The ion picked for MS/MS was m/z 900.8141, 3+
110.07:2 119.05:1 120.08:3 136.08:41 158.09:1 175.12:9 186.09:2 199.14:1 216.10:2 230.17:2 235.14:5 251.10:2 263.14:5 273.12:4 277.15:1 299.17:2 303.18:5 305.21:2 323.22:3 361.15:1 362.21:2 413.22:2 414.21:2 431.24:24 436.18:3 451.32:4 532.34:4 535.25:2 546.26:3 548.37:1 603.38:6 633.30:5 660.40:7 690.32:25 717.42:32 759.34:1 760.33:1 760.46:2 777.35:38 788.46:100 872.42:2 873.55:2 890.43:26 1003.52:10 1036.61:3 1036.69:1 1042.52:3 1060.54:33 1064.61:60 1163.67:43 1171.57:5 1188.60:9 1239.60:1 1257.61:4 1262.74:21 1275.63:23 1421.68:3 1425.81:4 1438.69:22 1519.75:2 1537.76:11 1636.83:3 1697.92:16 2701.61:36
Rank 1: (tmtpro)-GGLAGGALYVVYSQGLLSGSDQGAR
Estimated confidence: firm
Not ruled out: none
Modifications: a TMTpro tag on the N-terminus
Calculated monoisotopic mass: 2699.4203 Da
Error: +0.1 ppm
Peak annotations: b7 788.46, b9 1064.61, b10 1163.67, imm(Y) 136.08, y8 777.35, y11 1060.54, b6 717.42, y9 890.43, y7 690.32, y4 431.24, y13 1275.63, y14 1438.69, b11 1262.74, b15 1697.92, y15 1537.76, y10 1003.52, y12 1188.60, y1 175.12, b5 660.40, b4 603.38, int YV 263.14, y12-NH3 1171.57, y3 303.18, y6 633.30, int YV-CO 235.14, b3 532.34, b12 1425.81, int SQG 273.12, y13-H2O 1257.61, y5 546.26, int YSQG 436.18, y16 1636.83, a9 1036.61, y14-NH3 1421.68, y11-H2O 1042.52, int QG 186.09, a7 760.46, y4-NH3 414.21, int YS 251.10, y9-H2O 872.42, int SQ 216.10, int QGL 299.17, int YVV 362.21, tag ion 305.21, y15-H2O 1519.75, y4-H2O 413.22, y8-NH3 760.33, y1-NH3 158.09, y8-H2O 759.34, int VV 199.14, int LY 277.15

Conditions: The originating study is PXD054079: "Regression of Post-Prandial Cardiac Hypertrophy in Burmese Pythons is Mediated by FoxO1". The sample derives from Python bivittatus. Experimental condition: material: heart ventricle tissue; mixed: pooled feeding timepoints (TMT multiplex). Protein digestion was performed with trypsin. Spectra from Q Exactive HF-X. Peaks come from MaxQuant's processed lists, in which most multiply charged fragments are given as 1+.